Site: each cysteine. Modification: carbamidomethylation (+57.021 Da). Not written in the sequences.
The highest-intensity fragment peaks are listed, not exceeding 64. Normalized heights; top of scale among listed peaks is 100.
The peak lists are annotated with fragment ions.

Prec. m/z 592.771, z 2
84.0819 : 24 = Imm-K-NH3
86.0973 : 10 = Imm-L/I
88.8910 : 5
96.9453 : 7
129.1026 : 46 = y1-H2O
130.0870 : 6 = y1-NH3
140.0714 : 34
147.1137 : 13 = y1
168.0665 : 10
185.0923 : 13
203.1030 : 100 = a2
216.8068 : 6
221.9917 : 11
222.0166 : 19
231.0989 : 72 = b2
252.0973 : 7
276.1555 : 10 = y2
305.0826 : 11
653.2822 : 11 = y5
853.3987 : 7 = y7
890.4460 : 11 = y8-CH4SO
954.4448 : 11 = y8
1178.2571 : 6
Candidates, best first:
1) TETSLTM(ox)EEK (0.99)
Modifications: oxidation on M7
Elemental formula: C47H81N11O22S
Share of listed intensity explained: 71%
Bond coverage: 5 of 9

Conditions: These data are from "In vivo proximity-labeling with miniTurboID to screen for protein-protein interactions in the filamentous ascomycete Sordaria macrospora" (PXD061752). Origin (species): Sordaria macrospora. Sample details: material: mycelium, biotin affinity-enriched proteins; medium: Biomalt maize medium. Proteins were cut into peptides with trypsin. Spectra from Q Exactive HF. Where isotope peaks gave a fragment's charge, it was converted to its singly charged m/z.